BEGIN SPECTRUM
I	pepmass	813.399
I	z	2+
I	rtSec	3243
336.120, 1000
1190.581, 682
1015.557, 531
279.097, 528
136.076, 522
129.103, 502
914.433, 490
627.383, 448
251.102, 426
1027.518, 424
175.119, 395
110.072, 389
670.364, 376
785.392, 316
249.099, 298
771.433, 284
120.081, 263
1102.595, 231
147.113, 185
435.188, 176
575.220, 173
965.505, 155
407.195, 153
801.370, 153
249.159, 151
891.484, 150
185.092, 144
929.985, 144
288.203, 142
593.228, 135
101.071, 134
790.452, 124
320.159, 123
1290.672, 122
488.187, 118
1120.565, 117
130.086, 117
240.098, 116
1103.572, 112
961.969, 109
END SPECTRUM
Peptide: (pyro)-QHSSTSPFPTSTPLR (0.99)
PTMs: cyclisation to pyroglutamate on the N-terminus
Molecular formula: C71H108N20O24
Monoisotopic mass: 1624.7845 Da
Matched intensity: 26%
Backbone bonds with an ion: 7 of 14
From protein: Chromatin assembly factor 1 subunit A (CHAF1A, Q13111)
Location: 305-319
Species: Homo sapiens
Precursor neutral mass: 1624.783 Da
Fragment ions: y1 = 175.119, y2 = 288.203, y7 = 771.433, y9 = 1015.557, y10 = 1102.595, y12 = 1290.672, b2 = 249.099, b6-H2O = 593.228, Imm-Q = 101.071, Imm-H = 110.072, Imm-F = 120.081

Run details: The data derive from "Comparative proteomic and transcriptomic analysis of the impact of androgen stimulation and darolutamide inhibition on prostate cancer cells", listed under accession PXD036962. The sample is from Homo sapiens. Sample conditions: strain: VCaP; material: prostate cancer cell line. The peptides come from proteins digested with trypsin. These are HCD spectra acquired on Q Exactive Plus.